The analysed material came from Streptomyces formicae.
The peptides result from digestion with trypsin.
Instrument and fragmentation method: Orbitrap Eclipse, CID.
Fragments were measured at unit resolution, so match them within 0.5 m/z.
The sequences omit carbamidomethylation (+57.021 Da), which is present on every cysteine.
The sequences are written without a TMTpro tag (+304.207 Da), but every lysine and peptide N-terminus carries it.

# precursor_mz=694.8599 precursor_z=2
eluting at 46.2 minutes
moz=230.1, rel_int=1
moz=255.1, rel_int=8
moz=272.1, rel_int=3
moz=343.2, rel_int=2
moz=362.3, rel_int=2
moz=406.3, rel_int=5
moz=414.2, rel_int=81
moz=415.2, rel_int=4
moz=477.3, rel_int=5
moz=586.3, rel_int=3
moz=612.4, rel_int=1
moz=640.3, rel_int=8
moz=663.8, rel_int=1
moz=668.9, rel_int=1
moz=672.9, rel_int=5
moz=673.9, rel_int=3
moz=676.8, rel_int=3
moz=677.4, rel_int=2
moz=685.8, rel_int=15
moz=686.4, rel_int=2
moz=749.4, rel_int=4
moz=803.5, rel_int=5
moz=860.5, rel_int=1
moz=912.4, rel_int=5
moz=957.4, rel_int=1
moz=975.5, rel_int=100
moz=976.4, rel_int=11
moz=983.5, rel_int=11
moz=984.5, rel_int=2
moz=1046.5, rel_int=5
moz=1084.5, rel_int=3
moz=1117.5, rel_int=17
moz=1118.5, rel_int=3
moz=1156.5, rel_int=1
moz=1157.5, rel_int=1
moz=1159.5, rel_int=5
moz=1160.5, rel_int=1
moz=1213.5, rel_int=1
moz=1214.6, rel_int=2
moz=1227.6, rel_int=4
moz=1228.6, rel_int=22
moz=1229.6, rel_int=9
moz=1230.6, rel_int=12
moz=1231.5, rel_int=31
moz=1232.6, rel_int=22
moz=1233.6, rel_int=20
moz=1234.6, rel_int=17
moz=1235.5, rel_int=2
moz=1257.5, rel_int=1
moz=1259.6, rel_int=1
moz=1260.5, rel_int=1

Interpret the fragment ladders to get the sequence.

Precursor neutral mass is 1387.705 Da (m/z 694.8599, charge state 2+).

y ladder from the C-terminus, baseline water + proton = 19.018:
y2 272.1: +253.1 = maybe P + R; order not shown
y3 343.2: +71.1 = A
y4 414.2: +71.0 = A
y6 586.3: +172.1 = maybe A + T, or D + G; order not shown
y7 749.4: +163.1 = Y
y8 912.4: +163.0 = Y
y9 983.5: +71.1 = A
Final y -> MH+: 405.2 = T with the terminal +304.21

The b series is read from the N-terminus and starts from a proton (1.007):
b1 406.3: +405.3 = T with the terminal +304.21
b2 477.3: +71.0 = A
b3 640.3: +163.0 = Y
b4 803.5: +163.2 = Y
b5 860.5: +57.0 = G
b6 975.5: +115.0 = D
b7 1046.5: +71.0 = A
b8 1117.5: +71.0 = A
b9 1214.6: +97.1 = P
Delta (MH+ - H2O - last b): 156.1 = R

The matching peptide is TAYYGDAAPR; 1387.706 Da is its calculated mass.

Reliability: 0.99
Matched peaks: 255.1 = y2-NH3 | 272.1 = y2 | 343.2 = y3 | 406.3 = b1 | 414.2 = y4 | 415.2 = y4 M+1 | 477.3 = b2 | 586.3 = y6 | 612.4 = a3 | 640.3 = b3 | 685.8 = precursor-H2O²⁺ | 749.4 = y7 | 803.5 = b4 | 860.5 = b5 | 912.4 = y8 | 957.4 = b6-H2O | 975.5 = b6 | 976.4 = b6 M+1 | 983.5 = y9 | 984.5 = y9 M+1 | 1046.5 = b7 | 1117.5 = b8 | 1118.5 = b8 M+1 | 1214.6 = b9